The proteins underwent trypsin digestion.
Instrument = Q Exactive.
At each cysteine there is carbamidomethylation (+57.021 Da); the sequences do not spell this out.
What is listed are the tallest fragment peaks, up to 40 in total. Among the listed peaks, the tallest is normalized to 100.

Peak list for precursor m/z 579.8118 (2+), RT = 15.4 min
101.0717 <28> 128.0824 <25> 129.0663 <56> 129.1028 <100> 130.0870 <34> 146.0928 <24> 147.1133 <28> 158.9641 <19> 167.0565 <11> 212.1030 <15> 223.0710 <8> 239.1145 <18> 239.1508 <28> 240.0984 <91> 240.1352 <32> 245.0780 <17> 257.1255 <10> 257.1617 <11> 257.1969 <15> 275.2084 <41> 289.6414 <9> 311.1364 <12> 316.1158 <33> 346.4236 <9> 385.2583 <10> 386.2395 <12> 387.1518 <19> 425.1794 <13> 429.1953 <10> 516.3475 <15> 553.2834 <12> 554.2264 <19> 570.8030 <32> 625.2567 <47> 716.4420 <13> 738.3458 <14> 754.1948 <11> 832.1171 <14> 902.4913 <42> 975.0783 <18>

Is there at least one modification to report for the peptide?
No, none to report.

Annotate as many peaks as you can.
mz,ion
147.11,y1 +K
275.21,y2 +K
516.35,y4 +LQ
716.44,y6 +EA
902.49,y8 +AD
257.13,b2 +QQ
129.10,y1-18
130.09,y1-17
257.20,y2-18
385.26,y3-18
386.24,y3-17
239.11,b2-18
240.10,b2-17
311.14,b3-17
425.18,b4-18
554.23,b5-18
625.26,b6-18
738.35,b7-18
101.07,a1
570.80,precursor-18(2+)
245.08,int DE
257.16,int QK
316.12,int ADE
387.15,int ADEA

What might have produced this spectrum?
QQADEALQKK
Certainty: 0.99

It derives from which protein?
S46 family peptidase (FUT82_12200, A0A0B7GRI3, Treponema phagedenis), residues 149 to 158.

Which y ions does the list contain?
y1, y2, y4, y6 and y8.

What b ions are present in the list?
b2.